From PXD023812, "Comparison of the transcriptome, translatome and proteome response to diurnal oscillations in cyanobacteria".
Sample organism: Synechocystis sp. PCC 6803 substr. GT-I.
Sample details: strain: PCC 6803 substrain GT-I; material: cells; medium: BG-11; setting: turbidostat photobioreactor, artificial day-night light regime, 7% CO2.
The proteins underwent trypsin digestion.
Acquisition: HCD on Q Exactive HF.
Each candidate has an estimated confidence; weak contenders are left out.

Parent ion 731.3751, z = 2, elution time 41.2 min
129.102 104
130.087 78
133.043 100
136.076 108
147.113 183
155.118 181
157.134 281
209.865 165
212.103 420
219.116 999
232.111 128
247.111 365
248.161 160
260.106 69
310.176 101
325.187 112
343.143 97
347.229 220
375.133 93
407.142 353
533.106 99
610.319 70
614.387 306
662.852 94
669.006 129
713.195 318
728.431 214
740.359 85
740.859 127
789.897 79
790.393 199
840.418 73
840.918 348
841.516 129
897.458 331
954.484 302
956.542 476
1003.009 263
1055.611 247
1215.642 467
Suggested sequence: M[Oxidation]VC[Carbamidomethyl]VDINPAVVTK
Chance of being right: 0.99
Next best: -
Chemical formula: C62H108N16O20S2; Share of listed intensity explained: 61%; Cleavages seen: 9 of 12; Protein: Bifunctional arginine dihydrolase/ornithine cyclodeaminase ArgZ (argZ, P74535); Protein positions: 653-665; Organism: Synechocystis sp.; Neutral mass: 1460.736 Da; Residues whose order the peaks leave open: M1-V2, P8-V10
Fragment assignments:
129.102 104 y1-H2O
130.087 78 y1-NH3
133.043 100 imm C(cam)
136.076 108 ?
147.113 183 y1
155.118 181 ?
157.134 281 ?
209.865 165 ?
212.103 420 int. NP
219.116 999 a2
232.111 128 int. VC[Carbamidomethyl]-CO
247.111 365 b2
248.161 160 y2
260.106 69 int. VC[Carbamidomethyl]
310.176 101 ?
325.187 112 int. INP
343.143 97 b3-CH4SO
347.229 220 y3
375.133 93 int. C[Carbamidomethyl]VD
407.142 353 b3
533.106 99 ?
610.319 70 ?
614.387 306 y6
662.852 94 ?
669.006 129 ?
713.195 318 ?
728.431 214 y7
740.359 85 ?
740.859 127 ?
789.897 79 ?
790.393 199 ?
840.418 73 ?
840.918 348 ?
841.516 129 y8
897.458 331 ?
954.484 302 ?
956.542 476 y9
1003.009 263 ?
1055.611 247 y10
1215.642 467 y11